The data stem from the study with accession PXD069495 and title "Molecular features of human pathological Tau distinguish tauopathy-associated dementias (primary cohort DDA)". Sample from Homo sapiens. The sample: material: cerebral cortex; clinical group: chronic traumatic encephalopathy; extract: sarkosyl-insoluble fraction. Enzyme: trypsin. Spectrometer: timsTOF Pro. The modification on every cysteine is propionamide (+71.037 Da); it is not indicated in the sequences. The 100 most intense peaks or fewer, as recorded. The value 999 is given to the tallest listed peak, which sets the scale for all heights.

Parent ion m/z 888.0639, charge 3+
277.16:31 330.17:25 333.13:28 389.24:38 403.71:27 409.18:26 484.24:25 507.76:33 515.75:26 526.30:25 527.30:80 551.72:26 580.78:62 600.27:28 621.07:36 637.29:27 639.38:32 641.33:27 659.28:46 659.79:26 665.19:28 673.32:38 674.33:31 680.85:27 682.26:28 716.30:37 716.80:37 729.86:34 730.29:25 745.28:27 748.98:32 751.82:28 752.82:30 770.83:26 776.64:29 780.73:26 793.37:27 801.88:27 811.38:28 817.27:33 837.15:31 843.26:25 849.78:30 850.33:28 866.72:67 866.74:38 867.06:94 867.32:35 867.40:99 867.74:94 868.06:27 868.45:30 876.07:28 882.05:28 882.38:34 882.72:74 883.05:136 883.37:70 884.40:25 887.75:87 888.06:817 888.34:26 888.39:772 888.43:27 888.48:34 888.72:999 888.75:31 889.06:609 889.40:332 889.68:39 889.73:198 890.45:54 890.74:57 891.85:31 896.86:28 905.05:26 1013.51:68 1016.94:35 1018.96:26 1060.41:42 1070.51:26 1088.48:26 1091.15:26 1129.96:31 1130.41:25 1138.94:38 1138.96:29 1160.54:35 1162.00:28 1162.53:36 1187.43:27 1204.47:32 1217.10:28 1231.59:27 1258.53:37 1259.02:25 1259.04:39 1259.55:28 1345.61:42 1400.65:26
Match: KPDCDDWESGLNAM(ox)ECALHLEK
Reliability: confident
Other possibilities: none
Elemental formula: C111H172N30O40S3; Theoretical neutral mass: 2661.1509 Da; Mass error: +7.1 ppm; Bonds covered: 12 of 21; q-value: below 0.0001; Species: Homo sapiens
Peak identities: internal-NAM(ox) = 333.13 | y3 = 389.24 | y4 = 526.30 | y9++ = 580.78 | y5 = 639.38 | b11++ = 659.28 | y11++ = 673.32 | b12++ = 716.30 | b12++ iso1 = 716.80 | y12++ = 729.86 | b6 = 745.28 | b13++ = 751.82 | y14-NH3++ = 793.37 | y14++ = 801.88 | parent-CH4SO+++ = 866.72 | parent-H2O+++ = 882.05 | parent-H2O+++ iso1 = 882.38 | parent-H2O+++ iso2 = 882.72 | parent-H2O+++ iso3 = 883.05 | parent+++ = 888.06 | parent+++ iso1 = 888.39 | parent+++ iso2 = 888.72 | parent+++ iso3 = 889.06 | y8 = 1013.51 | y17++ = 1016.94 | b8 = 1060.41 | b9-NH3 = 1130.41 | y9 = 1160.54 | b10-NH3 = 1187.43 | b10 = 1204.47 | y10 = 1231.59 | b21++ = 1258.53 | y21-NH3++ = 1259.02 | b21++ iso1 = 1259.04 | b21++ iso2 = 1259.55 | y11 = 1345.61